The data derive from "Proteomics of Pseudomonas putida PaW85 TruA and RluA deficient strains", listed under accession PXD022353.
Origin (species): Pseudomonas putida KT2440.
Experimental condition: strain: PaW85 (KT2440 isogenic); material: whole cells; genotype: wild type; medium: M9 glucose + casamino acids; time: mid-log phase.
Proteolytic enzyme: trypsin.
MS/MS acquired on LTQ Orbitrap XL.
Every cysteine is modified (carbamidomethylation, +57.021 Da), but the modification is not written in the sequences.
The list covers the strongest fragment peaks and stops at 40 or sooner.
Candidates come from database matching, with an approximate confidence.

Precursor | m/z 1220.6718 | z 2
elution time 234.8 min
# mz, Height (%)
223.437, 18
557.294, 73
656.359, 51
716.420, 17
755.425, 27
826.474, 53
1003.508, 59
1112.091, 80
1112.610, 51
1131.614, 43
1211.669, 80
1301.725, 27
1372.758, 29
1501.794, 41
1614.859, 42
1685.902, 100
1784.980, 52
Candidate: TAIEAAVVALEAAVKGDDKAAIDAK 90%
Mods: none
Error: +2.9 ppm
Backbone bonds with an ion: 11 of 24
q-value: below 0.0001
From protein: Chaperone protein DnaK (dnaK, Q88DU2)
Location: 563-587
Species: Pseudomonas putida
Residues whose order the peaks leave open: T1-A6, A13-V14, G16-D18, K19-D23, A24-K25
Marked peaks:
716.420	y7
1003.508	y10
1131.614	y11
1301.725	y13
1372.758	y14
1501.794	y15
1614.859	y16
1685.902	y17
1784.980	y18
557.294	b6
656.359	b7
755.425	b8
826.474	b9
1112.091	b23^2
1211.669	parent-H2O^2